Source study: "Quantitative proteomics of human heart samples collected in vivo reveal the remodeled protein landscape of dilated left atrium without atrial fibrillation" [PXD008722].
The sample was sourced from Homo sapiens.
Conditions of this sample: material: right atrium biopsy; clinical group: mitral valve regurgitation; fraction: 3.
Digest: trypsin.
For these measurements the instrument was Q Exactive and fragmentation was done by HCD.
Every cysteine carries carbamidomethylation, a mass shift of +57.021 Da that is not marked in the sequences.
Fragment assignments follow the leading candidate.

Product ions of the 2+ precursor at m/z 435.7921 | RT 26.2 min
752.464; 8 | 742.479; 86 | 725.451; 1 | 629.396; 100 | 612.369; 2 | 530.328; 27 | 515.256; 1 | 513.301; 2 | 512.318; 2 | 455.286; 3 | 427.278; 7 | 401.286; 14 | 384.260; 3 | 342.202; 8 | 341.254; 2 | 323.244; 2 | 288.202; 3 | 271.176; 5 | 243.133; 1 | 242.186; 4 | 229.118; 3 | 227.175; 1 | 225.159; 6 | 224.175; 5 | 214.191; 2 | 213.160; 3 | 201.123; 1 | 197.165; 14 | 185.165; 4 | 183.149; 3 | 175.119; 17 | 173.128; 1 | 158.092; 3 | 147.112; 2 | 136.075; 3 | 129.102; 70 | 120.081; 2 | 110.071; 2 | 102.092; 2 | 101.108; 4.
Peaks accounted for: {"y1": 175.119, "y2": 288.202, "y3": 401.286, "y4": 530.328, "y5": 629.396, "y6": 742.479, "b2": 242.186, "b3": 341.254, "y1-NH3": 158.092, "y2-NH3": 271.176, "y3-NH3": 384.260, "y4-H2O": 512.318, "y4-NH3": 513.301, "y5-NH3": 612.369, "y6-NH3": 725.451, "b2-H2O": 224.175, "b2-NH3": 225.159, "b3-H2O": 323.244, "a1": 101.108, "a2": 214.191, "parent-NH3²⁺": 427.278, "LV-CO internal": 185.165, "VE-CO internal": 201.123, "LV internal": 213.160, "LL internal": 227.175, "VE internal": 229.118, "EL internal": 243.133, "LVE internal": 342.202, "LVEL internal": 455.286}
Sequence: KLVELLR
Match confidence: very likely
Other possibilities: KLVEILR - long shot
Leucine and isoleucine cannot be told apart here.
Modifications: none | Calculated mass: 869.5698 Da | Share of listed intensity explained: 75% | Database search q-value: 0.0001 | Neutral mass: 869.570 Da